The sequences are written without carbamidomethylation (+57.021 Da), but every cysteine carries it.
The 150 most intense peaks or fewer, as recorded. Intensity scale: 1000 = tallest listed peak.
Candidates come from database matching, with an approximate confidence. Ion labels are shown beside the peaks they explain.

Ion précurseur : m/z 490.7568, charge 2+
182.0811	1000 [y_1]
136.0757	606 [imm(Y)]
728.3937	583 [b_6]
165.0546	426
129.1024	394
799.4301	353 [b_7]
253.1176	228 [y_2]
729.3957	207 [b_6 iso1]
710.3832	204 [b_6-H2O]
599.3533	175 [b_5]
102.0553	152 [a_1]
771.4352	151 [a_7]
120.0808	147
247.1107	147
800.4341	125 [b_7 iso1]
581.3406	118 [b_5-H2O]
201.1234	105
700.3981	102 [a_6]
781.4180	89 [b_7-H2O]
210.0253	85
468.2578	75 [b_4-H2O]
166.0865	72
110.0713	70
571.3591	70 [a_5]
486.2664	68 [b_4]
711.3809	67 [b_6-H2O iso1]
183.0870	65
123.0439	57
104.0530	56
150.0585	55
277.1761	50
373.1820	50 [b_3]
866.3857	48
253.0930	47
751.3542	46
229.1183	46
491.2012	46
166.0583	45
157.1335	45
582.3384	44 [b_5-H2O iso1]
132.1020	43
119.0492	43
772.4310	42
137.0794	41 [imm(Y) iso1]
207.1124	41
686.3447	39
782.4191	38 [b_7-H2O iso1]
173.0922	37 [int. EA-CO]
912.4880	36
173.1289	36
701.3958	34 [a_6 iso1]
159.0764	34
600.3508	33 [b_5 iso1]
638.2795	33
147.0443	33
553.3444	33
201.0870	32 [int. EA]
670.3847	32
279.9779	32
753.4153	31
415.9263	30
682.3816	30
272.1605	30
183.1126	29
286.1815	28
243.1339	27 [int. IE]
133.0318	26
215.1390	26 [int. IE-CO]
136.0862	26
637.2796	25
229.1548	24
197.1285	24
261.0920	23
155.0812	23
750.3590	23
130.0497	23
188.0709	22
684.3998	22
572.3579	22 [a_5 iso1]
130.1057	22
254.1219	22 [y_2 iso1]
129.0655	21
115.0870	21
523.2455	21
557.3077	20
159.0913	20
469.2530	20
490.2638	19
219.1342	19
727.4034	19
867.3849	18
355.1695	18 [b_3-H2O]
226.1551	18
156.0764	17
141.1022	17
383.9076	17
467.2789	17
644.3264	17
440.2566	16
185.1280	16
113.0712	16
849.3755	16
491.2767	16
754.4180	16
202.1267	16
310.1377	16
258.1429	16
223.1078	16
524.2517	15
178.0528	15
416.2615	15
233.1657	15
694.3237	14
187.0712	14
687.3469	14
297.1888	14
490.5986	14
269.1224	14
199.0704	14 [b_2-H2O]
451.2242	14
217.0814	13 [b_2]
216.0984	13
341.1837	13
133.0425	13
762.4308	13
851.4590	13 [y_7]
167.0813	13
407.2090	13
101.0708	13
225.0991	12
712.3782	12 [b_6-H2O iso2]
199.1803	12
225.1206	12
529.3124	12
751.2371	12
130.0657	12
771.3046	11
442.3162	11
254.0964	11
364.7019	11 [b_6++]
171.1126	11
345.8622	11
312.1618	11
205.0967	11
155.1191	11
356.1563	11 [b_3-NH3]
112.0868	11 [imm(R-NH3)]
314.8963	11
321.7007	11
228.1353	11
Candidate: ESRLIEAY (very strong)
Formula: C43H69N11O15; Precursor mass error: +1.6 ppm; Share of listed intensity explained: 56%; Bond coverage: 7 of 7; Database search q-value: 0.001; Protein match: BRO1 domain-containing protein BROX (BROX, Q5VW32); Location: 176-183; Precursor neutral mass: 979.499 Da; Residues whose order the peaks leave open: none

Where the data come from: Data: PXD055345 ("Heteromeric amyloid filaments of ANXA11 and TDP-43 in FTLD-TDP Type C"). Material from Homo sapiens was analysed. Experimental condition: material: prefrontal cortex, sarkosyl-insoluble filament extract; clinical group: FTLD-TDP type C; extract: sarkosyl-insoluble, chymotrypsin digest; fraction: 1. The peptides result from digestion with chymotrypsin. The fragmentation method was HCD, and the measurements were made on Q Exactive Plus.